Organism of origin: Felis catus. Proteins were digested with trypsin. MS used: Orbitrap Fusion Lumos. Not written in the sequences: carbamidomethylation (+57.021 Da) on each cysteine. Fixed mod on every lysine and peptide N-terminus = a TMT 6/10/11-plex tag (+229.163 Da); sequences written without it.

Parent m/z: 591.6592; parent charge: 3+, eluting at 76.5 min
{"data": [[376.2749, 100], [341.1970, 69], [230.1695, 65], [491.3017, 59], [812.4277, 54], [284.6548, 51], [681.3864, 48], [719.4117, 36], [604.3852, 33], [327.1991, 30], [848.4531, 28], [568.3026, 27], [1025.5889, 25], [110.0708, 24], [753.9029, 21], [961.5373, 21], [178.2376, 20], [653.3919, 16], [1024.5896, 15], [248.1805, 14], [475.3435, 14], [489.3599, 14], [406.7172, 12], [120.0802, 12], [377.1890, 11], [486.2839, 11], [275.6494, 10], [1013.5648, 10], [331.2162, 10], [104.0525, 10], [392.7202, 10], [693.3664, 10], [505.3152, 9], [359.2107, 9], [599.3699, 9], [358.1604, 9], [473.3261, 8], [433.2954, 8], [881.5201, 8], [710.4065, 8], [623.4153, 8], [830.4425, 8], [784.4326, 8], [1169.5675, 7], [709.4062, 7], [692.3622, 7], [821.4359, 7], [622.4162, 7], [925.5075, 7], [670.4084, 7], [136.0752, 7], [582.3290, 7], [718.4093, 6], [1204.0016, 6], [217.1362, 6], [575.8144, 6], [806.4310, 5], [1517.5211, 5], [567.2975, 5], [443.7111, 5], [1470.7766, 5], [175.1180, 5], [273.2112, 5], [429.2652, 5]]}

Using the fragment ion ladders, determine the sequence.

The precursor, m/z 591.6592 with charge state 3+, has neutral mass 1771.956 Da.

From a start of water plus a proton (19.018), the y ions read from the C-terminal end:
y1 376.2749: +357.2571 = K(+229.16)
y2 491.3017: +115.0268 = D
y3 604.3852: +113.0835 = L/I
y4 719.4117: +115.0265 = D
y5 848.4531: +129.0414 = E
y6 961.5373: +113.0842 = L/I
What is left from the last y ion to MH+: 811.43 = residues not identified by this step

Stepping through the b ions from the N-terminus, beginning from a proton (1.007):
b? 568.3026: +567.2953 = residues not identified by this step
b? 681.3864: +113.0838 = L/I
b? 812.4277: +131.0413 = M
b? 925.5075: +113.0798 = L/I

Reading, N- to C-terminus: [567.2953 Da]LMLEDLDK (unresolved stretches are given as masses). Any L could be I.

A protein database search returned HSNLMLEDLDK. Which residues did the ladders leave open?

Gap 567.2953 -> [+229.1629]-HSN (567.297)
Its calculated mass is 1771.954 Da, and the precursor gives 1771.956.

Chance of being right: 0.99
Fragment assignments:
* 104.0525 = M immonium
* 110.0708 = H immonium
* 230.1695 = tag ion
* 275.6494 = b3-H2O(2+)
* 284.6548 = b3(2+)
* 341.1970 = b4(2+)
* 358.1604 = internal LED
* 376.2749 = y1
* 406.7172 = b5(2+)
* 491.3017 = y2
* 568.3026 = b3
* 604.3852 = y3
* 653.3919 = a4
* 681.3864 = b4
* 719.4117 = y4
* 784.4326 = a5
* 812.4277 = b5
* 830.4425 = y5-H2O
* 848.4531 = y5
* 925.5075 = b6
* 961.5373 = y6